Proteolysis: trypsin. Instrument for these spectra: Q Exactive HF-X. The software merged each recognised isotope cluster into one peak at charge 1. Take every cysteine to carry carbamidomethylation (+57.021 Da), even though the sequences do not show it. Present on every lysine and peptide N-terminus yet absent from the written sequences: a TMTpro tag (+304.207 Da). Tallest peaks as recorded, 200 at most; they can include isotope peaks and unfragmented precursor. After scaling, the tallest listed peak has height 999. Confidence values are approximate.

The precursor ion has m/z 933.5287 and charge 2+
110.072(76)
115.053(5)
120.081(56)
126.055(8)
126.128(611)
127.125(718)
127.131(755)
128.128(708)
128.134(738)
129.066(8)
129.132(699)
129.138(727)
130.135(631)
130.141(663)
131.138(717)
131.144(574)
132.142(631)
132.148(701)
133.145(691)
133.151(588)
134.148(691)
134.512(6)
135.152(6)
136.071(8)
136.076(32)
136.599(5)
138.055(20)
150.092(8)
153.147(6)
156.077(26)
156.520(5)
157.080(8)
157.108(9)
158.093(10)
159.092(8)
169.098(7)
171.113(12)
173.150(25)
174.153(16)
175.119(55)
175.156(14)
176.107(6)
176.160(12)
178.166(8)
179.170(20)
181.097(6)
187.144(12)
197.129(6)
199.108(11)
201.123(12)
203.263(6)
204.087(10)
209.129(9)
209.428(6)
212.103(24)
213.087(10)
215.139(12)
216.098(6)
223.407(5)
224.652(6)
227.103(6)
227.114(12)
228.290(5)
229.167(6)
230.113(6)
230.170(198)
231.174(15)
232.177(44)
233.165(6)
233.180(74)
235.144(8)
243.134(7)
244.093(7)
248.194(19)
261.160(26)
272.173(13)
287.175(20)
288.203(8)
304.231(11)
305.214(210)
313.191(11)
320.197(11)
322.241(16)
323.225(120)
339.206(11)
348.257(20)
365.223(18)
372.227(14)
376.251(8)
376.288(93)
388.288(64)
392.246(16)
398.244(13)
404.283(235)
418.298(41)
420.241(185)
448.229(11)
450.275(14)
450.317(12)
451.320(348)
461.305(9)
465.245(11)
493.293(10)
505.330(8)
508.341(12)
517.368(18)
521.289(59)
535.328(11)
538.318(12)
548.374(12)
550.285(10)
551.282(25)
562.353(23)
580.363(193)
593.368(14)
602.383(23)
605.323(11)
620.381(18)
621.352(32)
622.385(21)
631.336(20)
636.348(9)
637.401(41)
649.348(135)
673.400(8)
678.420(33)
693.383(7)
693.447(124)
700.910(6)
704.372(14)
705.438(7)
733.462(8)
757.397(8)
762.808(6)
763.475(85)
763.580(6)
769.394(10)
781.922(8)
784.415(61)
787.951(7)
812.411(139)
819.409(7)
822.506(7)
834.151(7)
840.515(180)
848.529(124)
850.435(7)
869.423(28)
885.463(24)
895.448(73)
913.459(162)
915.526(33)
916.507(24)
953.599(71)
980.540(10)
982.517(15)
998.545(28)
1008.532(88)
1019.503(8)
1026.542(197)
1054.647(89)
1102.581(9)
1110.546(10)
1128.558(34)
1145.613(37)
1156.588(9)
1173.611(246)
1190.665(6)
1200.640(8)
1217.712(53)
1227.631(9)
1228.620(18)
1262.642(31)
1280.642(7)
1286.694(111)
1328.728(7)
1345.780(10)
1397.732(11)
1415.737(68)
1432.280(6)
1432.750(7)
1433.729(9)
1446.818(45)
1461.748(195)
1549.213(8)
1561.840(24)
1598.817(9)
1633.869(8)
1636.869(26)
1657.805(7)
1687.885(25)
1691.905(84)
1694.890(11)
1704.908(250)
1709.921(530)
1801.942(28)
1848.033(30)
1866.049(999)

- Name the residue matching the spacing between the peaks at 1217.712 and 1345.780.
  Between the peaks lies a gap of 128.068, matching glutamine (Q), for which the residue mass is 128.059.

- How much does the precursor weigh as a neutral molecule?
  It comes to 1865.043 Da, via (m/z − 1.00728) × 2.

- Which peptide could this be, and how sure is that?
  DTQYTLFIEK - 99%

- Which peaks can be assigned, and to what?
  120.081 Imm-F, 126.128 reporter, 127.125 reporter, 127.131 reporter, 128.128 reporter, 128.134 reporter, 129.132 reporter, 129.138 reporter, 130.135 reporter, 130.141 reporter, 131.138 reporter, 131.144 reporter, 132.142 reporter, 132.148 reporter, 133.145 reporter, 133.151 reporter, 134.148 reporter, 135.152 reporter, 136.076 Imm-Y, 305.214 cleaved tag, 392.246 a1, 420.241 b1, 451.320 y1, 493.293 a2, 521.289 b2, 562.353 y2-H2O, 580.363 y2, 621.352 a3, 631.336 b3-H2O, 649.348 b3, 693.447 y3, 784.415 a4, 812.411 b4, 822.506 y4-H2O, 840.515 y4, 885.463 a5, 895.448 b5-H2O, 913.459 b5, 953.599 y5, 998.545 a6, 1008.532 b6-H2O, 1026.542 b6, 1054.647 y6, 1145.613 a7, 1156.588 b7-NH3, 1173.611 b7, 1217.712 y7, 1286.694 b8, 1345.780 y8, 1397.732 b9-H2O, 1415.737 b9, 1446.818 y9, 1866.049 prec

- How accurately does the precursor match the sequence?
  By calculation the m/z is 933.5289, which means an error of -0.2 ppm.

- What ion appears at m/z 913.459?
  The peak at m/z 913.459 is the ion b5, which here means the first 5 residues (DTQYT), charge 1+.

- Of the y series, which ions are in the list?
  y1, y2, y3, y4, y5, y6, y7, y8 and y9.

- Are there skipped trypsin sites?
  None were missed.